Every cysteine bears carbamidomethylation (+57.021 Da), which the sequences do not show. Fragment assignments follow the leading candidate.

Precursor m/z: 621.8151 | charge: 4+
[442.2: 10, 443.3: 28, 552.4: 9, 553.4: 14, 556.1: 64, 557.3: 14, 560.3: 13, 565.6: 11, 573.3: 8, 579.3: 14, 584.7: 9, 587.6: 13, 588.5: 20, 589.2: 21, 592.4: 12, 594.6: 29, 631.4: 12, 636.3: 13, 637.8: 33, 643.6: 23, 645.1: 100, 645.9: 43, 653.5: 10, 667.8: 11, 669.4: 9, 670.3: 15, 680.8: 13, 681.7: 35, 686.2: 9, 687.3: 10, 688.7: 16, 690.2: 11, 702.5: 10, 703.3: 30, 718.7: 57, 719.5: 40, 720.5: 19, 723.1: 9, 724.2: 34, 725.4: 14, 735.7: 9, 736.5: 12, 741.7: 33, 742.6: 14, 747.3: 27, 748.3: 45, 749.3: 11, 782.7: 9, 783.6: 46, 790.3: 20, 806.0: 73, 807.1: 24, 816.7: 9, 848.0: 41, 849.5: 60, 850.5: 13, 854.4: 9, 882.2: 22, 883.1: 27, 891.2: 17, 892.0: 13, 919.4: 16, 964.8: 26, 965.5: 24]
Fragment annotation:
443.3  y3
556.1  y4
703.3  y5
790.3  y6
919.4  y7
748.3  y12(2+)
783.6  b13(2+)
848.0  b14(2+)
681.7  b17(3+)
Top hit: R[Label:13C(6)15N(4)]QLPFR[Label:13C(6)15N(4)]GDEGIFEESFIEER[Label:13C(6)15N(4)]
Confidence: 99%
Chemical formula: C91[13C]18H164N18[15N]12O35; Mass error: +3.6 ppm; Protein: Sorting nexin-12 (SNX12, Q9UMY4); Taxon: Homo sapiens; Measured neutral mass: 2483.231 Da; Order not fixed by the main ion series: R1-D8, E9-E13, E18-R20

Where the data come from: The sample analysed here came from Homo sapiens. Sample details: strain: RPE-1; material: cell lysate; extract: GFP nanotrap immunoprecipitation; silac channels: GFP (light), GFP-SNX3 (medium), GFP-SNX12 (heavy). The proteins underwent trypsin digestion. Fragmentation was carried out by CID, with LTQ Orbitrap Velos as the instrument. The fragment scans are low resolution (about ±0.5 m/z).